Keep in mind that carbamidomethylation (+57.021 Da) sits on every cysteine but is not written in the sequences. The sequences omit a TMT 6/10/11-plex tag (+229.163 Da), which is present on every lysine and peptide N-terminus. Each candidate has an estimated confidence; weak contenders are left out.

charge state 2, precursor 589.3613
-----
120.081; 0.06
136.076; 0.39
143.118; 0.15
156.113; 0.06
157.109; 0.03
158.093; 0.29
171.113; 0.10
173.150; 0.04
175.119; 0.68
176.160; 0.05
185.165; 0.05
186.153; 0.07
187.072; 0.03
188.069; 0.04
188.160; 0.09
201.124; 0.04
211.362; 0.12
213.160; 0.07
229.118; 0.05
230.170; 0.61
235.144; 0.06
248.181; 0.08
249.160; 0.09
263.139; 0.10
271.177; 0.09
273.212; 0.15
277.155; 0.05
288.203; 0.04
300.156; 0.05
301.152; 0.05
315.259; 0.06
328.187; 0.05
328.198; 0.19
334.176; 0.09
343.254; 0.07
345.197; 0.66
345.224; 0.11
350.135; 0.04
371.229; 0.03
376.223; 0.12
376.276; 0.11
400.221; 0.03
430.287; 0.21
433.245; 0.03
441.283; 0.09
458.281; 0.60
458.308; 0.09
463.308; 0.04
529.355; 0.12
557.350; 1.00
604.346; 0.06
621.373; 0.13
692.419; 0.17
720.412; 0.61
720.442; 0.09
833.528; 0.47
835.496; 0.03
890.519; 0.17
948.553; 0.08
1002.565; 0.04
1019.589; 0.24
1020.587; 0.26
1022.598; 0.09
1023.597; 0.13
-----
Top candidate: DIVYIGLR [99%]
PTMs: only the fixed ones
Elemental formula: C52[13C]4H93N12[15N]O14
Calculated monoisotopic mass: 1176.7069 Da
Mass error: +0.9 ppm
Matched intensity: 77%
Bond coverage: 7 of 7
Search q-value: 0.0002
Protein match: Arginase-1 (Arg1, Q61176)
Position in protein: 173-180
Order not fixed by the main ion series: none
Assigned peaks:
136.08: immonium Y
143.12: internal IG-28
157.11: y1-18
158.09: y1-17
171.11: internal IG
175.12: y1
185.17: internal IV-28
213.16: internal IV
230.17: tag ion
235.14: internal VY-28
249.16: internal YI-28
263.14: internal VY
271.18: y2-17
277.16: internal YI
288.20: y2
328.20: y3-17
334.18: internal YIG
345.20: b1
345.22: y3
376.22: internal IVY
430.29: a2
433.25: internal VYIG
441.28: y4-17
458.28: b2
458.31: y4
529.36: a3
557.35: b3
604.35: y5-17
621.37: y5
692.42: a4
720.41: b4
720.44: y6
833.53: y7
890.52: b6

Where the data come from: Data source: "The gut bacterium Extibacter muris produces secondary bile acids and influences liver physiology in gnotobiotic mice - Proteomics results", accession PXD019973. This sample is of Mus musculus origin. Experimental condition: material: liver. Cleaved with trypsin. Recorded on Q Exactive HF.